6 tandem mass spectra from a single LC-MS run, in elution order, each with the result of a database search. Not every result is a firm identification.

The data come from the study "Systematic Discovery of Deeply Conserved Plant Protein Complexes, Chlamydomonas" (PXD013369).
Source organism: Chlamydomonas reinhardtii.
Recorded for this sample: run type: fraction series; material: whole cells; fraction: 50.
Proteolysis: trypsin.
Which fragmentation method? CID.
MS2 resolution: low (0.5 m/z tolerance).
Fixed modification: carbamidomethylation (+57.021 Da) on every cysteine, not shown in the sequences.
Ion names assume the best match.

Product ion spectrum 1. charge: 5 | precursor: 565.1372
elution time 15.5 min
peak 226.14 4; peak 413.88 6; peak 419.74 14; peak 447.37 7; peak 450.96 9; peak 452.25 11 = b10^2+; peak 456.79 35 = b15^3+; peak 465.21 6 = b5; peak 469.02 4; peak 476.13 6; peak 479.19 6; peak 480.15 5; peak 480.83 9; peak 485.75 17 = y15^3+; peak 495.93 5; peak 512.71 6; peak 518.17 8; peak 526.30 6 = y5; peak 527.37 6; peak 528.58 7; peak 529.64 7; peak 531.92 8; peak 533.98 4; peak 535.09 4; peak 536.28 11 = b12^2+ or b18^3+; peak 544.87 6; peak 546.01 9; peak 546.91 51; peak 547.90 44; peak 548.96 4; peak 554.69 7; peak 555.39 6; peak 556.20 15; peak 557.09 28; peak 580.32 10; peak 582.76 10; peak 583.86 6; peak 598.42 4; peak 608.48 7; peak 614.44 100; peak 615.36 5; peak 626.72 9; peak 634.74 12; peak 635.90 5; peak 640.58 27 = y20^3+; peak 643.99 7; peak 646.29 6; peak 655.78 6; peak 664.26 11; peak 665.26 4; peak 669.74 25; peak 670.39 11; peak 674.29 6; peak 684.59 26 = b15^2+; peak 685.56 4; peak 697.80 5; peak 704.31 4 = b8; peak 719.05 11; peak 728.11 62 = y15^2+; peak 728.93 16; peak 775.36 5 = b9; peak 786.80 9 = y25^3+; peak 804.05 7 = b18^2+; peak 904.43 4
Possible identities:
1. PAAPKPAAAKPAAPQPAAPKPAAPKPGPKK (confidence 80%)

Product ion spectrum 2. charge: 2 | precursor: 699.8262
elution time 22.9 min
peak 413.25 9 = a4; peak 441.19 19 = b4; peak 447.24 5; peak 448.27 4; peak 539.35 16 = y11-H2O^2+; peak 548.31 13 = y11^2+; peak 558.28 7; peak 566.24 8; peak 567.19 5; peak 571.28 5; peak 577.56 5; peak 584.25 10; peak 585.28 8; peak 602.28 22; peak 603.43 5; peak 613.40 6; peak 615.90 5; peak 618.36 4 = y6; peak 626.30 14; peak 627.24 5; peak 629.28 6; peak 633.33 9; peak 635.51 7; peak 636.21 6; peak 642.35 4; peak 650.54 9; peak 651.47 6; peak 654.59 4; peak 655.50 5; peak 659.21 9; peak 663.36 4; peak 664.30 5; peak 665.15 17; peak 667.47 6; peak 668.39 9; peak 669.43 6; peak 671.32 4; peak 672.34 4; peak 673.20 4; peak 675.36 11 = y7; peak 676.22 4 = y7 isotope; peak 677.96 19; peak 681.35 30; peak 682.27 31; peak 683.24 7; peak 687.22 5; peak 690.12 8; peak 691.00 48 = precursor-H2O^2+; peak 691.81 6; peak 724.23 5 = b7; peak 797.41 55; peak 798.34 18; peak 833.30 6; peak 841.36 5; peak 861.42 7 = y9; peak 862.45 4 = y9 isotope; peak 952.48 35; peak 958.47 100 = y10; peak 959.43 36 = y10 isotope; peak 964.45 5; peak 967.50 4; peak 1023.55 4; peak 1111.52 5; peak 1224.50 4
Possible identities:
1. SSEHPGEGAMAAVR (confidence 80%)

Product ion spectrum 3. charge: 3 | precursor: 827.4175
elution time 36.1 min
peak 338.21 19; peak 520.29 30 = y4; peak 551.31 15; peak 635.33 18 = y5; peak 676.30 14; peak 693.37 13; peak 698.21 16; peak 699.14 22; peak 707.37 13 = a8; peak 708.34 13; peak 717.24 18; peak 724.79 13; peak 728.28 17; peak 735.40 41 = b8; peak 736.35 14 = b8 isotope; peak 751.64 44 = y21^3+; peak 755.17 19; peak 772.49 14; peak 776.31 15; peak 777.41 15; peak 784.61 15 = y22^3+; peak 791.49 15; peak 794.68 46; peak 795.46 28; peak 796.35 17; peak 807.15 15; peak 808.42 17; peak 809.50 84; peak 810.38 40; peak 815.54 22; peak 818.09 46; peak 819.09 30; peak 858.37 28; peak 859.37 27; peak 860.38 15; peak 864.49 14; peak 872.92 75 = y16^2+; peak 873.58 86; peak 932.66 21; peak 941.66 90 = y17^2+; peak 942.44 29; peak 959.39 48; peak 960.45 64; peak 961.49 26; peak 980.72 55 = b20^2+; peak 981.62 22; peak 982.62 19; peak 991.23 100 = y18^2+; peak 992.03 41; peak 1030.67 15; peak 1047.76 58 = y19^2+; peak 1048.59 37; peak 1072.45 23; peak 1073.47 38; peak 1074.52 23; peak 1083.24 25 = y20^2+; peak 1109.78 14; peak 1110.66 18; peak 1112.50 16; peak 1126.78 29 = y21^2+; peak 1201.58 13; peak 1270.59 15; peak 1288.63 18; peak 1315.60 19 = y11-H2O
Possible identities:
1. AGVSAIVHPGGSLRDQDAIDVCNK with an M+1 precursor (confidence 90%)
Bond coverage: 9 of 23
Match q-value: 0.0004

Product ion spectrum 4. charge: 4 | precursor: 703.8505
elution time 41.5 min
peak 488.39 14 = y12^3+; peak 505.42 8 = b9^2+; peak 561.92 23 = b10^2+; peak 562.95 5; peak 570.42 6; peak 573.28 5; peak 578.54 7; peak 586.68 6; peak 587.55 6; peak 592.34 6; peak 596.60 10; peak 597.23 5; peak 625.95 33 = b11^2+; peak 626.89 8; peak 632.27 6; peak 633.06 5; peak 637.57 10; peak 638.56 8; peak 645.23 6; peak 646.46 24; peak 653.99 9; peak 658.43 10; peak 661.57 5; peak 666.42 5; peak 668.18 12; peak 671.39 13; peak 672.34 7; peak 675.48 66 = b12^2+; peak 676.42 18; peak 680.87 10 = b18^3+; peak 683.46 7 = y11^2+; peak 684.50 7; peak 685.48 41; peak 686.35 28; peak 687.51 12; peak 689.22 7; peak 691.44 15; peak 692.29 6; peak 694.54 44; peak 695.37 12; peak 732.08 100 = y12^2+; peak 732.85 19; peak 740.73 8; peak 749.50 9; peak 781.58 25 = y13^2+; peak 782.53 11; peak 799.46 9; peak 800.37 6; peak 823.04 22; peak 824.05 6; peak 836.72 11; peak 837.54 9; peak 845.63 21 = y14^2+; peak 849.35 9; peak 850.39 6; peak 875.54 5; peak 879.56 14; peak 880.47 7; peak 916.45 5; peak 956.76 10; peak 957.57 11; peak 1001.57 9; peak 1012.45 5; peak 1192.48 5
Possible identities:
1. KPAHEM[+15.9949]LDALQVPYEDEGHYVVVR with an M+1 precursor (confidence 90%)
Bond coverage: 6 of 23
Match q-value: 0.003

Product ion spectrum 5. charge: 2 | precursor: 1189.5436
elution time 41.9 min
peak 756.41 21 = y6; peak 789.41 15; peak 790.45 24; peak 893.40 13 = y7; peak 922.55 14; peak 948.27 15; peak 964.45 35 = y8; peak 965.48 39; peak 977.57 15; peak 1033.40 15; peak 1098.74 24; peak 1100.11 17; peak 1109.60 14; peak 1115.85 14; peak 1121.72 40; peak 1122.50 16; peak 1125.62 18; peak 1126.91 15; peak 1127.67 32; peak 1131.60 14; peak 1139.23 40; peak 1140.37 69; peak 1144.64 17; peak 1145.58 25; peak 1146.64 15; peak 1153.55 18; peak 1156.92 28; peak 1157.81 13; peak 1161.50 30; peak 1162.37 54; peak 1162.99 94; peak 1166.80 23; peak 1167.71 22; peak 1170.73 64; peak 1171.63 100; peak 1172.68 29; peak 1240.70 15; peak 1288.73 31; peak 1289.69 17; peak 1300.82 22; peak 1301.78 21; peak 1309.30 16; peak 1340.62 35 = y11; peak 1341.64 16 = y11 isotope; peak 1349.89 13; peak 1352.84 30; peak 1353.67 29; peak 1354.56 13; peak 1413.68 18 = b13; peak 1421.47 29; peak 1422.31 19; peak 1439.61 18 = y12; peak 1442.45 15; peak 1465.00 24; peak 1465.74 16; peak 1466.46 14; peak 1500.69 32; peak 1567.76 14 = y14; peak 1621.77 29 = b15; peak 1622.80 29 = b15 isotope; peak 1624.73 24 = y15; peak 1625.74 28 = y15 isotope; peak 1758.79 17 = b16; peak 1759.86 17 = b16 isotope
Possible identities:
1. IYAEYLGGAVTCDAHHMTDPR with an M+1 precursor (confidence 80%)

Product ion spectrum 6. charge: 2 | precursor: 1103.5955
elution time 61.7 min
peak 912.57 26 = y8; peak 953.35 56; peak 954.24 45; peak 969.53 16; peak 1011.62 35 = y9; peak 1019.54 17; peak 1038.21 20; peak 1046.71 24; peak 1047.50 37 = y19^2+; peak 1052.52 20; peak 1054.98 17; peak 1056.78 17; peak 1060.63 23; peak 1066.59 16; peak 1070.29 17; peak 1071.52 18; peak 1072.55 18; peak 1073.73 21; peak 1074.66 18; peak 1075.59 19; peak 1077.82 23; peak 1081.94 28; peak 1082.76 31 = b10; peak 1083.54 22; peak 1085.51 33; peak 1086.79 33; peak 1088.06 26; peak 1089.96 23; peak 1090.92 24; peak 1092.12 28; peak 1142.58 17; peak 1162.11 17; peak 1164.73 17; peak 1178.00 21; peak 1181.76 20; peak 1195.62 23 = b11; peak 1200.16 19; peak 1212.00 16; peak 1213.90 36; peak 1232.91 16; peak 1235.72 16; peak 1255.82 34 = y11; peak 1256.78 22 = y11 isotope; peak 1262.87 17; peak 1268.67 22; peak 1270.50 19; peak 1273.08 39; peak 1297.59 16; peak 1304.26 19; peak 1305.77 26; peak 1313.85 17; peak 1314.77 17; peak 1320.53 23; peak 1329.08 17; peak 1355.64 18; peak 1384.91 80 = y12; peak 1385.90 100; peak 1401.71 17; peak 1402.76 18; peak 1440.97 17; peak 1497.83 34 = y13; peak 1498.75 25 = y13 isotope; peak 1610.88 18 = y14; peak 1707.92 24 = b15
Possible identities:
1. LPANEALLEMIVYHLPSPAK (confidence 50%)